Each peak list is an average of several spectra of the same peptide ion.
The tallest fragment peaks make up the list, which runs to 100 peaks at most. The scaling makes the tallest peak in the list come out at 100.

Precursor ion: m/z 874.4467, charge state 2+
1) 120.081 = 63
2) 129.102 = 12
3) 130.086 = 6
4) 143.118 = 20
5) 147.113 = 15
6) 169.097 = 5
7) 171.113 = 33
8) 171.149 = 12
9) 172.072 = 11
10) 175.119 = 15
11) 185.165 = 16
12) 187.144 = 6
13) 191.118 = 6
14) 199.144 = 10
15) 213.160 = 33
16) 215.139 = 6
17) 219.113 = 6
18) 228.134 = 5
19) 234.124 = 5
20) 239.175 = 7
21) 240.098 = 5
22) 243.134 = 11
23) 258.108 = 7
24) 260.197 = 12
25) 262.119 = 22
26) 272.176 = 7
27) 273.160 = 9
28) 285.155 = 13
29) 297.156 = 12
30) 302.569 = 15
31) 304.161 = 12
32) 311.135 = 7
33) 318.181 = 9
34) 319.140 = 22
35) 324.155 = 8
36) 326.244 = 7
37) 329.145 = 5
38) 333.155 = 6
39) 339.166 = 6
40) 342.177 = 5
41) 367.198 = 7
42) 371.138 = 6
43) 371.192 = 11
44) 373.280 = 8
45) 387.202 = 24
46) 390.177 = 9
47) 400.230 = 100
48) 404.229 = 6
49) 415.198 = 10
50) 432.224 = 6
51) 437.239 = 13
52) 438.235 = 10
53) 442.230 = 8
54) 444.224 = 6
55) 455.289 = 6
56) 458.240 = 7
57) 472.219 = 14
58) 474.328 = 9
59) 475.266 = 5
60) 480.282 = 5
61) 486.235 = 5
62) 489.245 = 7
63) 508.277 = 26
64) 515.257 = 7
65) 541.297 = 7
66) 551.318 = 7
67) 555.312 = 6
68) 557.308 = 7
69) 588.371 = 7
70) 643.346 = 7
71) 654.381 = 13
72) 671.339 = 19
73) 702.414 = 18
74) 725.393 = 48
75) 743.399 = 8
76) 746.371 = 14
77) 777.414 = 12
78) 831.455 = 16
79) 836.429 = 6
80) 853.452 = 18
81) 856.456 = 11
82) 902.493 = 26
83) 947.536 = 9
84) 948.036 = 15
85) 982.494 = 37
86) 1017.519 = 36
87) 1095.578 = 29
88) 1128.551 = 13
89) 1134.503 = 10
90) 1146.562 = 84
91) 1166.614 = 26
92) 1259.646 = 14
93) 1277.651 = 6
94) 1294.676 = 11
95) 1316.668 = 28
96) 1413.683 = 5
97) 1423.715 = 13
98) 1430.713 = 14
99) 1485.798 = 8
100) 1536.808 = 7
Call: VAFNGIEDAENNTLLK (confident, 99%)
Mods: none
Explained intensity: 38%
Organism: Escherichia coli
Order not fixed by the main ion series: V1-A2
Ion assignments:
120.081,immonium F
129.102,y1-H2O
130.086,y1-NH3
143.118,a2
147.113,y1
171.113,b2
260.197,y2
285.155,int(NGI)
318.181,b3
319.140,int(FNG)
333.155,int(AFN)
373.280,y3
390.177,int(AFNG)
404.229,a4
415.198,b4-NH3
432.224,b4
472.219,b5-NH3
474.328,y4
489.245,b5
588.371,y5
702.414,y6
831.455,y7
902.493,y8
1017.519,y9
1128.551,y10-H2O
1146.562,y10
1259.646,y11
1316.668,y12
1413.683,y13-NH3
1430.713,y13

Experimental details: This one is from Escherichia coli. Fragmentation technique: HCD.